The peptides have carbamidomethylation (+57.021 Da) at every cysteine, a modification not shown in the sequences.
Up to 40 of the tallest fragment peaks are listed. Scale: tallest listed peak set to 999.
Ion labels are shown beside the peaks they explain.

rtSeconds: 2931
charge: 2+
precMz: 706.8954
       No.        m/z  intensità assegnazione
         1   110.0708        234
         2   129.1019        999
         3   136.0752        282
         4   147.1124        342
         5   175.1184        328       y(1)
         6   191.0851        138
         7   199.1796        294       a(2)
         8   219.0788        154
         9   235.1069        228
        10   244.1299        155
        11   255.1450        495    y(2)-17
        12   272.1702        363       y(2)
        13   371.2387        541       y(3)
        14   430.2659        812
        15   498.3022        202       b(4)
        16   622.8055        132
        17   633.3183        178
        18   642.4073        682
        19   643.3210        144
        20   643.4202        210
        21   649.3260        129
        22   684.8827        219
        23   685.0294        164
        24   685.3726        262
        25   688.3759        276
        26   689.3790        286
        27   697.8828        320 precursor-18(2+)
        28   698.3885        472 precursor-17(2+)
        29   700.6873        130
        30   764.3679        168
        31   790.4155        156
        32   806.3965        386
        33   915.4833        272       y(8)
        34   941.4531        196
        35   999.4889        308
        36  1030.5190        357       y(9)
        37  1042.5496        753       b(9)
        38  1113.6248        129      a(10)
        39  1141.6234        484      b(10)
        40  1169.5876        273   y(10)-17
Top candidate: IIRDNLSTEVPR
Posterior probability: 99%
Mods: none
Monoisotopic mass: 1411.7783 Da
From protein: Gliding motility protein GldM (gldM, A0A414L0T0)
Taxon: Bacteroides intestinalis
Measured neutral mass: 1411.776 Da
Order not shown by the fragments: I1-R3, N5-E9

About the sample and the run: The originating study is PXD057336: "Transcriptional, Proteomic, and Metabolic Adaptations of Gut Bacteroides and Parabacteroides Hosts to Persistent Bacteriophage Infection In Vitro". The digest was prepared with trypsin. For these measurements the instrument was Orbitrap Exploris 480 and fragmentation was done by HCD.